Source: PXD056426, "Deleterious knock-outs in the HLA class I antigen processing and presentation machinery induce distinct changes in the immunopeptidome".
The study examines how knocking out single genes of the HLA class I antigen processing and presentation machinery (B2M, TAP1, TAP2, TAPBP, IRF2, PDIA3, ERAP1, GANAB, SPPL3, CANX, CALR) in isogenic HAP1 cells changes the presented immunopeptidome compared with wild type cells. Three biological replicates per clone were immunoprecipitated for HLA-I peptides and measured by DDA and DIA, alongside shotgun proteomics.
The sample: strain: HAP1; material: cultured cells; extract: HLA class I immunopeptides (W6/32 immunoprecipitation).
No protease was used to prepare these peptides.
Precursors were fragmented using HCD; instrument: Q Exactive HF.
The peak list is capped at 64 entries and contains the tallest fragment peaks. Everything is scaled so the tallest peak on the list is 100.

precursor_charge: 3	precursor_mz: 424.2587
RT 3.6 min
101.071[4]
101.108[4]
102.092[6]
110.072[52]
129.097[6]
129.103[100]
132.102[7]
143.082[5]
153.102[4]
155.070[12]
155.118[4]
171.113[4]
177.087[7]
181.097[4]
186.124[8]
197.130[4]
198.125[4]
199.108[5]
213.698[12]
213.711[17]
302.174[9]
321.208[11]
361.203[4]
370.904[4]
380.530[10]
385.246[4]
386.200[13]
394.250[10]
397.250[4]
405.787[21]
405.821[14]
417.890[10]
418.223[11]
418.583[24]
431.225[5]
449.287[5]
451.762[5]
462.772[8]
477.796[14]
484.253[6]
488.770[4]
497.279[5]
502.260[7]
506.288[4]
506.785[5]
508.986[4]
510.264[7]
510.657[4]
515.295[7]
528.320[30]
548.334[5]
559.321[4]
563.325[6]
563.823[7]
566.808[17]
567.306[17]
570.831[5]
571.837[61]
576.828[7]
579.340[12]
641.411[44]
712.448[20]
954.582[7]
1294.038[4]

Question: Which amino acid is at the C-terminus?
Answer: Leucine or isoleucine (L/I).

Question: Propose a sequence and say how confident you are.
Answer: KSTGGKAPRKQL [0.99]

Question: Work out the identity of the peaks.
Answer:
* 101.071 = Imm-Q
* 101.108 = a1
* 132.102 = y1
* 198.125 = b2-H2O
* 199.108 = b2-NH3
* 321.208 = y5++
* 418.583 = parent-NH3+++
* 431.225 = b5
* 449.287 = y8++
* 477.796 = y9++
* 528.320 = y10++
* 559.321 = b6
* 563.325 = y11-NH3++
* 563.823 = y11-NH3++ iso1
* 571.837 = y11++
* 641.411 = y5
* 712.448 = y6
* 954.582 = y9

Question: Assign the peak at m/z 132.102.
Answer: The identity of the m/z 132.102 peak is y1: the last residue (L), charge 1+.

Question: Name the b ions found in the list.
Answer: b5 and b6.

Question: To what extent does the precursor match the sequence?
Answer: The theoretical value, m/z 424.2578, yields a relative error of +2.0 ppm.

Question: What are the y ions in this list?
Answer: y1, y5, y6, y8, y9, y10 and y11.